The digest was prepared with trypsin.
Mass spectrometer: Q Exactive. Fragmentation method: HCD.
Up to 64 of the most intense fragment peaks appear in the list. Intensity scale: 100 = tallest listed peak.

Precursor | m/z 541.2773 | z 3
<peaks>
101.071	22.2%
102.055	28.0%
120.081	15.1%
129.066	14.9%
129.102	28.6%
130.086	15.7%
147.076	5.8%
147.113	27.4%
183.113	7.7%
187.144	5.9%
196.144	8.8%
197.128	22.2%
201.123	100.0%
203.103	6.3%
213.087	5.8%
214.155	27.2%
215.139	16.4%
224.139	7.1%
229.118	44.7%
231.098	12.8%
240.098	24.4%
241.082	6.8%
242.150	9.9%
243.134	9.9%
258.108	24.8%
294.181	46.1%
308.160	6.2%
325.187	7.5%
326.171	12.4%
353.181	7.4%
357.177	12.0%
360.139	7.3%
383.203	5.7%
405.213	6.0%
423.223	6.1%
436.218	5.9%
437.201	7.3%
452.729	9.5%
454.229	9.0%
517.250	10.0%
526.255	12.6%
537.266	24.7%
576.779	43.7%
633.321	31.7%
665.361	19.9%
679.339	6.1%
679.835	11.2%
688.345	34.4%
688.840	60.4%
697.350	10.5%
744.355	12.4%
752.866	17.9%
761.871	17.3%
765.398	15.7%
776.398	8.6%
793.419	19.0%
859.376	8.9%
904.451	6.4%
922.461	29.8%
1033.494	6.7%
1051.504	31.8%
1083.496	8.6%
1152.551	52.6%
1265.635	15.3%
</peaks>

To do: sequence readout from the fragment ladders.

The precursor is at m/z 541.2773, its charge is 3+, and its neutral mass is 1620.810 Da.

From the C-terminus, the y series, with water plus one proton (19.018) as its origin:
y1 147.113: +128.095 = K
y2 294.181: +147.068 = F
y3 423.223: +129.042 = E
y4 537.266: +114.043 = N
y5 665.361: +128.095 = K
y6 793.419: +128.058 = Q
y7 922.461: +129.042 = E
y8 1051.504: +129.043 = E
y9 1152.551: +101.047 = T
y10 1265.635: +113.084 = L/I
MH+ - last y ion: 356.18 = an open gap

For the b series, read from the N-terminus and start from a proton (1.007):
b2 229.118: +228.111 = a mass that would fit D + L/I, or E + V, or M + P
b3 357.177: +128.059 = Q

Together the steps give (228.111 Da)QLTEEQKNEFK, with each open stretch written as its mass. L stands for leucine or isoleucine, which have the same mass.

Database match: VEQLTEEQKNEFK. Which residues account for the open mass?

VE accounts for the 228.111 gap (calc. 228.111).
Calculated mass 1620.800 Da; observed 1620.810 Da.

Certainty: very likely
Ions assigned: y1 = 147.113; y2 = 294.181; y3 = 423.223; y4 = 537.266; y5 = 665.361; y6 = 793.419; y7 = 922.461; y8 = 1051.504; y8 2+ = 526.255; y9 = 1152.551; y9 2+ = 576.779; y10 = 1265.635; y10 2+ = 633.321; y11 2+ = 697.350; y12 2+ = 761.871; b2 = 229.118; b3 = 357.177; y1-H2O = 129.102; y1-NH3 = 130.086; y3-H2O = 405.213; y6-NH3 = 776.398; y7-H2O = 904.451; y7-H2O 2+ = 452.729; y8-H2O = 1033.494; y8-H2O 2+ = 517.250; y11-H2O 2+ = 688.345; y11-NH3 2+ = 688.840; y12-H2O 2+ = 752.866; a2 = 201.123; int. LT-CO = 187.144; int. LT-H2O = 197.128; int. TE-CO = 203.103; int. TE-H2O = 213.087; int. QL-CO = 214.155; int. LT = 215.139; int. TE = 231.098; int. EQ-H2O = 240.098; int. QL = 242.150; int. EQ = 258.108; int. TEE = 360.139; immonium Q = 101.071; immonium E = 102.055; immonium F = 120.081